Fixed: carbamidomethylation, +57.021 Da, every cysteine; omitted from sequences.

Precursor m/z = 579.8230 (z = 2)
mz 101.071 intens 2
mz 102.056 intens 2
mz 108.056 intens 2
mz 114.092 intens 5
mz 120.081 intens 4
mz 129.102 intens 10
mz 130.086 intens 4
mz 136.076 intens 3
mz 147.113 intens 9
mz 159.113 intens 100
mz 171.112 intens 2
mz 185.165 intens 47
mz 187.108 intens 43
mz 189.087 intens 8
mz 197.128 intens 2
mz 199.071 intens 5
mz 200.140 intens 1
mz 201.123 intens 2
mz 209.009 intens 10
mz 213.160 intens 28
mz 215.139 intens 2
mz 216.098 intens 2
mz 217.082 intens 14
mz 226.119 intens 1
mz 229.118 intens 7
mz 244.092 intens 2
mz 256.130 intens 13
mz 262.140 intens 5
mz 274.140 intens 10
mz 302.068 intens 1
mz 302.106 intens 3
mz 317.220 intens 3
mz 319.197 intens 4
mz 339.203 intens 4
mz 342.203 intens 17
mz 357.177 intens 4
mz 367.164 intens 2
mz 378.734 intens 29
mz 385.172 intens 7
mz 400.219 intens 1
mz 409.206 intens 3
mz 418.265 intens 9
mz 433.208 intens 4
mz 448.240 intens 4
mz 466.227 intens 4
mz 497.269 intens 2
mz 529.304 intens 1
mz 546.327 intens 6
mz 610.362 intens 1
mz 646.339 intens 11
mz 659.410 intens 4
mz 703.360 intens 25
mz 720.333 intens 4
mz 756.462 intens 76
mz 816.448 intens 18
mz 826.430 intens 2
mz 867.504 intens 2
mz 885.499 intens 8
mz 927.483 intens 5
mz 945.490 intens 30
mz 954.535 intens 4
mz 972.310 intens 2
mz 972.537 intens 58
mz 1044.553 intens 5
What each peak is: a2 at 159.113, y7 at 756.462, y9 at 972.537, b2 at 187.108, y7^2 at 378.734, int. SE at 217.082, b3-H2O at 256.130, b3 at 274.140, y1-H2O at 129.102, y4 at 418.265, y1 at 147.113, int. SE-CO at 189.087, y8 at 885.499, b4-H2O at 385.172, y5 at 546.327, int. SE-H2O at 199.071, y1-NH3 at 130.086, int. PLQ at 339.203, y6 at 659.410, y9-H2O at 954.535, y3 at 317.220, int. GI at 171.112, immonium Q at 101.071, int. PLQTG at 497.269, immonium E at 102.056, int. LQTG at 400.219
Peptide: SVSEPLQTGIK, firm
Mods: none; Monoisotopic mass: 1157.6292 Da; Bond coverage: 8 of 10; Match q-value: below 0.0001; Source protein: ATP synthase subunit alpha (atpA, A0A3S6QPP2); Protein positions: 141-151; Organism: Liquorilactobacillus hordei; Precursor neutral mass: 1157.631 Da; Order taken from the database: S1-V2, G9-I10
Likely also present: IVELGPTEATK (2+, m/z 579.32): b2 at 213.160, y3 at 319.197, b3 at 342.203, y4 at 448.240, y6 at 646.339, y7 at 703.360, y8 at 816.448, y9 at 945.490, y10 at 1044.553

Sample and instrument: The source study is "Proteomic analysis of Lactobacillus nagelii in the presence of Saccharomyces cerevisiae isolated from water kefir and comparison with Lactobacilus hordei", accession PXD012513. Conditions of this sample: organism: Liquorilactobacillus hordei; strain: TMW 1.1822; material: whole culture cells; treatment: none (single culture); time: 10 hour; medium: water kefir medium. Protein digestion was performed with trypsin. Spectra were acquired by HCD fragmentation; the instrument was Q Exactive HF.